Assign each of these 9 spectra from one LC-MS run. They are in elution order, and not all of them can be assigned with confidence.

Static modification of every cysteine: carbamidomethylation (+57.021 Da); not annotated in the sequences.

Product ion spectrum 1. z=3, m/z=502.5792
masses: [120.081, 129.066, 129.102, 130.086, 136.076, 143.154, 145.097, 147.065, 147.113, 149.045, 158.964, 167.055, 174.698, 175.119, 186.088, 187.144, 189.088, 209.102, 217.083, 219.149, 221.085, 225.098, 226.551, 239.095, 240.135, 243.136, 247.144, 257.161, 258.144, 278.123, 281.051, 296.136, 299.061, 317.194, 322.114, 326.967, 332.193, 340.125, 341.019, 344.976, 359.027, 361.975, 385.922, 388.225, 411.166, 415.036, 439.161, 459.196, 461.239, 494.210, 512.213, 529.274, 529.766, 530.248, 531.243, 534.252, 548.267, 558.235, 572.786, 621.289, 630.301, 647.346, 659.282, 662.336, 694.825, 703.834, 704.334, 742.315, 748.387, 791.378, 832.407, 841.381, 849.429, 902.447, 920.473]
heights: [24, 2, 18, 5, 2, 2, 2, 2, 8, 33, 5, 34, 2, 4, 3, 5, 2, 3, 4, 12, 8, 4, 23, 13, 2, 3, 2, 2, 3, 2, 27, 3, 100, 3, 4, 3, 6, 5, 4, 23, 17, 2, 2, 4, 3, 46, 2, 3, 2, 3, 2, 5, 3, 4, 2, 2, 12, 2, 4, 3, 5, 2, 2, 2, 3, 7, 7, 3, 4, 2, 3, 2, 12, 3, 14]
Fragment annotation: no assignments
Leading candidate: unassigned
Precursor neutral mass: 1504.716 Da

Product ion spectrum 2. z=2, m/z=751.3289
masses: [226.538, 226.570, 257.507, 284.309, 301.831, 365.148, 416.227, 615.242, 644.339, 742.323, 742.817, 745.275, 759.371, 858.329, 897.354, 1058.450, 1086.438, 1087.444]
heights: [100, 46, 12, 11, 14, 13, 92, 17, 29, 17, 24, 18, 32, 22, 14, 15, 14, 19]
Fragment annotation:
416.227  y4
644.339  y6
759.371  y7
365.148  b3
615.242  b5
858.329  b7
1086.438  b9
1058.450  a9
742.323  parent-H2O^2
742.817  parent-NH3^2
1087.444  b9 isotope
Leading candidate: YNSLDQDVEPGSR + a sodium ion in place of a proton (+21.982 Da) (site open) - 40%
Precursor neutral mass: 1500.643 Da

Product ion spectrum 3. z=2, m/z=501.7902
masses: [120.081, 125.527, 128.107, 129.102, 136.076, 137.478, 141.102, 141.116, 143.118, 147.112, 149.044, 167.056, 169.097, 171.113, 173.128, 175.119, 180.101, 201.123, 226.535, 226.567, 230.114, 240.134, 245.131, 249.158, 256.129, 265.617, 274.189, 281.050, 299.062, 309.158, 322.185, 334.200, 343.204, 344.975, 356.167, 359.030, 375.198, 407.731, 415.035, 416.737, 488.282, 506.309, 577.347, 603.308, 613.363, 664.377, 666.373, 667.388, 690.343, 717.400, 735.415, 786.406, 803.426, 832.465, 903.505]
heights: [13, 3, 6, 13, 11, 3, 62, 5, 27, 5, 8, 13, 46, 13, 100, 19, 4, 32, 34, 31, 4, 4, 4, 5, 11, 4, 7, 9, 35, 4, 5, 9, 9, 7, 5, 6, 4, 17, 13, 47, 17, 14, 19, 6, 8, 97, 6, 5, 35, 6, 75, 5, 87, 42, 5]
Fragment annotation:
322.185  y2
506.309  y4
577.347  y5
664.377  y6
735.415  y7
832.465  y8
416.737  y8^2
903.505  y9
171.113  b2
717.400  y7-H2O
407.731  y8-H2O^2
143.118  a2
230.114  int. ASA
240.134  int. APA
256.129  int. PAS
120.081  immonium F
Leading candidate: VAPASAAIRF - 99%
Chemical formula: C46H75N13O12 | Calculated monoisotopic mass: 1001.5658 Da | Mass error: +0.0 ppm | Explained intensity: 37% | Source protein: Catalase (FOMPIDRAFT_1147363, S8E811) | Precursor neutral mass: 1001.566 Da | Peptide ends: one end was not made by the enzyme

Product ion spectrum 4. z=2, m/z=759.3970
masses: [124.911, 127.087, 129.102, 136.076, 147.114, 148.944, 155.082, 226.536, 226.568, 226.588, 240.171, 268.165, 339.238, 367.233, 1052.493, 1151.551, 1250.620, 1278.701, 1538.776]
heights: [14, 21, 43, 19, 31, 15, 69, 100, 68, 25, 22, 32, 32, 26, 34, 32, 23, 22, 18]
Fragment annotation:
147.114  y1
1052.493  y9
1151.551  y10
1250.620  y11
155.082  b2
268.165  b3
367.233  b4
129.102  y1-H2O
127.087  a2
240.171  a3
339.238  a4
136.076  immonium Y
Leading candidate: GPLVVYNEDN(deam)GIVK - 70%; or GPLVVYN(deam)EDNGIVK - 15%
Positional isomers that this scan does not fully resolve.
Precursor neutral mass: 1516.779 Da

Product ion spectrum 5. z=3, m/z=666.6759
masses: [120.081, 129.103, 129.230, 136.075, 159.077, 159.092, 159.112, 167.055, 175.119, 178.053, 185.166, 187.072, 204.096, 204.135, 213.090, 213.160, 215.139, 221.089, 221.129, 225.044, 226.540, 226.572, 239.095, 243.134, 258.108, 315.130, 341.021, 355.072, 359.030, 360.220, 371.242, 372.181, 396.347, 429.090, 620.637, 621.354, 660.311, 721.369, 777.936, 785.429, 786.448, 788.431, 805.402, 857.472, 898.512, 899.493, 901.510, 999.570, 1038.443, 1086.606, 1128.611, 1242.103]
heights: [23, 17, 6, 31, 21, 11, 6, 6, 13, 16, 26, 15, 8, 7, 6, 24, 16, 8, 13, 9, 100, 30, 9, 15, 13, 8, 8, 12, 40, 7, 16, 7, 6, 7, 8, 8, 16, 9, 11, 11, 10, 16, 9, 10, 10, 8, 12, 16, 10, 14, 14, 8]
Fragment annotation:
175.119  y1
371.242  y3
785.429  y7
898.512  y8
999.570  y9
1128.611  y10
621.354  y11^2
777.936  y14^2
187.072  b2
315.130  b3
805.402  b15-H2O^2
159.077  a2
372.181  int. ELE
Leading candidate: DAQELAELETLNN(deam)GKPVR - 85%; or DAQELAELETLN(deam)NGKPVR - 15%
Positional isomers that this scan does not fully resolve.
Chemical formula: C84H140N24O32 | Calculated monoisotopic mass: 1997.0065 Da | Mass error: -0.3 ppm | Explained intensity: 21% | Precursor neutral mass: 1997.006 Da

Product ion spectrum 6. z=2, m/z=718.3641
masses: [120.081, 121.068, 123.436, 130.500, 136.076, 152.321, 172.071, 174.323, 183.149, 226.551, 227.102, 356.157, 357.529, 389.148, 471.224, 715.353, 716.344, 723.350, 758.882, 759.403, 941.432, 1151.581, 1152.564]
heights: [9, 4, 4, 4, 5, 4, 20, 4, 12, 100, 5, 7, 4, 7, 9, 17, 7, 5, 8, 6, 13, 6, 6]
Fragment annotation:
356.157  y3
715.353  y6
941.432  y8
471.224  y8^2
1151.581  y10
172.071  b2
723.350  int. PEPYVH
136.076  immonium Y
Leading candidate: GNLPLPEPYVHEA - 90%
Chemical formula: C66H98N16O20 | Calculated monoisotopic mass: 1434.7143 Da | Mass error: -0.5 ppm | Explained intensity: 31% | Source protein: 60S ribosomal protein L13 (FOMPIDRAFT_1028210, S8EI22) | Precursor neutral mass: 1434.714 Da | Peptide ends: one end was not made by the enzyme

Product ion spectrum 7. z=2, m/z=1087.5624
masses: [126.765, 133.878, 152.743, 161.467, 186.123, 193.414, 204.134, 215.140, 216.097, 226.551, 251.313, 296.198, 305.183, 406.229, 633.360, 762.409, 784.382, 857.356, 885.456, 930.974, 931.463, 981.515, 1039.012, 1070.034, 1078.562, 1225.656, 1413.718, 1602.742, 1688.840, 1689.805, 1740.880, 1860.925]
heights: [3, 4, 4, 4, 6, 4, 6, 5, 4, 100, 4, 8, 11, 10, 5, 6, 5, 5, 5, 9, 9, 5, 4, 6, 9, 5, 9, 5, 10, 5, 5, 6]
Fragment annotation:
204.134  y2
305.183  y3
406.229  y4
633.360  y6
784.382  y7
1225.656  y12
1413.718  y14
1688.840  y17
1860.925  y19
930.974  y19^2
215.140  b2
186.123  y2-H2O
296.198  b3-H2O
931.463  b10-H2O
1078.562  parent-H2O^2
Leading candidate: LTVTASSTTSGTAVIENLTTGK with a sodium ion in place of a proton (+21.982 Da) (unlocalised) - 40%
Precursor neutral mass: 2173.110 Da

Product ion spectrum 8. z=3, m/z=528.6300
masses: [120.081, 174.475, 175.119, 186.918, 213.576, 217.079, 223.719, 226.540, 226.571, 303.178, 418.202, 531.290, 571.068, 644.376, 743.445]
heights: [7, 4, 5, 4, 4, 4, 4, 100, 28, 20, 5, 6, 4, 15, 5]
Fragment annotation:
175.119  y1
303.178  y2
418.202  y3
531.290  y4
644.376  y5
743.445  y6
Leading candidate: SQGQDLIVVLLDQR - 90%
Chemical formula: C68H118N20O23 | Calculated monoisotopic mass: 1582.8679 Da | Mass error: +0.2 ppm | Explained intensity: 26% | Source protein: Alpha/beta-hydrolase (FOMPIDRAFT_1135699, S8EVL3) | Precursor neutral mass: 1582.868 Da | Peptide ends: one end was not made by the enzyme

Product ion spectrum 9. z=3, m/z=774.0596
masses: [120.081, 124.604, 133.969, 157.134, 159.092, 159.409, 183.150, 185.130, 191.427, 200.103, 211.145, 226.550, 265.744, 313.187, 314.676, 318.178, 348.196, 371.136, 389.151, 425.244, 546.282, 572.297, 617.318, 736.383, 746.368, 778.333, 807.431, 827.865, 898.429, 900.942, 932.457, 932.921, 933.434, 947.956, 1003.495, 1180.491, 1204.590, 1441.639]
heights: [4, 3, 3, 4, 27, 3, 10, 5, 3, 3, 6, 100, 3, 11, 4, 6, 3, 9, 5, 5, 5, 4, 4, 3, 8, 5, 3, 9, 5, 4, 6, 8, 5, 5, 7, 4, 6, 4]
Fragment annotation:
318.178  y3
546.282  y5
617.318  y6
746.368  y7
932.457  y9
1003.495  y10
898.429  y17^2
947.956  y18^2
185.130  b2
313.187  b3
1204.590  b11
157.134  a2
Leading candidate: LAQLVEDNIDALASVEALDNGK, carrying a sodium ion in place of a proton (+21.982 Da) at an undetermined site - 90%
Source protein: Aldehyde dehydrogenase domain-containing protein (FOMPIDRAFT_1131909, S8DX43) | Precursor neutral mass: 2319.157 Da

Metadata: Sample: Fomitopsis pinicola. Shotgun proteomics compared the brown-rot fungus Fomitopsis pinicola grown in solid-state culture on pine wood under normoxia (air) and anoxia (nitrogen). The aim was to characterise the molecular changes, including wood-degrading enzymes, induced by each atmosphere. Digested with trypsin. Acquisition instrument: Orbitrap Exploris 480.